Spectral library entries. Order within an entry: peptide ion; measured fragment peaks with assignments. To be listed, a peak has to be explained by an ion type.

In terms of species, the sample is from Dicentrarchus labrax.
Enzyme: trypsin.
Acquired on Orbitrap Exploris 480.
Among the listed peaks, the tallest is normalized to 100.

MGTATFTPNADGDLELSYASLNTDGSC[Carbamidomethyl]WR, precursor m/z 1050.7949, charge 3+
120.081 23 imm. F
136.076 100 imm. Y
159.092 12 imm. W
175.119 30 y1
201.124 13 int. LS
223.108 12 int. SY-CO
243.134 13 int. LE
251.102 12 int. SY
521.232 13 y3
570.215 16 int. PNADGD
609.268 18 b6
665.285 62 y5
692.309 30 b7-H2O
710.315 25 b7
780.311 29 y6
881.357 36 y7
978.377 19 y8-NH3
995.404 97 y8
1108.486 36 y9
1178.497 16 y10-NH3
1195.519 82 y10
1266.557 56 y11
1279.525 31 b13
1392.615 13 b14
1516.659 28 y13
1521.656 19 b15
Reliability: 99%